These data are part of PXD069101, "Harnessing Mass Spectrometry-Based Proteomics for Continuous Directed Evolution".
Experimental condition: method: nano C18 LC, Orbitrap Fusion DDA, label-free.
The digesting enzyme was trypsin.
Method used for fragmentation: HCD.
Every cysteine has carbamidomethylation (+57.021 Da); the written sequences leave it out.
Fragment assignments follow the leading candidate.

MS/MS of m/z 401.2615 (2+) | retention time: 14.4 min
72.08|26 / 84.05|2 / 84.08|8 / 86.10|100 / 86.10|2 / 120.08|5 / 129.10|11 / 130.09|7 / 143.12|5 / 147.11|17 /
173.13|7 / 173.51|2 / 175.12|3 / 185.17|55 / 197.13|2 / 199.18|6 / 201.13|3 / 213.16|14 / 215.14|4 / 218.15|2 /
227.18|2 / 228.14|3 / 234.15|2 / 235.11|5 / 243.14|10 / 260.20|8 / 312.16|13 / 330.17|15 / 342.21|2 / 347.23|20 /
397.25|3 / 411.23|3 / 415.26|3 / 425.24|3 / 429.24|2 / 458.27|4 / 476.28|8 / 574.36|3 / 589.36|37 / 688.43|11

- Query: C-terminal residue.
  Lysine, K.

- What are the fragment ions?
  86.10 (Imm-L/I), 185.17 (a2), 589.36 (y5), 72.08 (Imm-V), 347.23 (y3), 147.11 (y1), 330.17 (int. LES), 213.16 (b2), 312.16 (int. LES-H2O), 688.43 (y6), 129.10 (y1-H2O), 243.14 (int. LE), 476.28 (y4), 260.20 (y2), 84.08 (Imm-K-NH3), 173.13 (int. SI-CO), 130.09 (y1-NH3), 458.27 (y4-H2O), 215.14 (int. LE-CO), 201.13 (int. SI), 429.24 (int. VLES), 84.05 (Imm-E-H2O), 342.21 (int. VLE)

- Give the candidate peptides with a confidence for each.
  1. LVLESIK - 99%

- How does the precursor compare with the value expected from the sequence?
  Error in ppm: +9.6 (calculated m/z 401.2577).

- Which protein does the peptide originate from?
  Pentafunctional AROM polypeptide (ARO1, P08566), residues 250 to 256.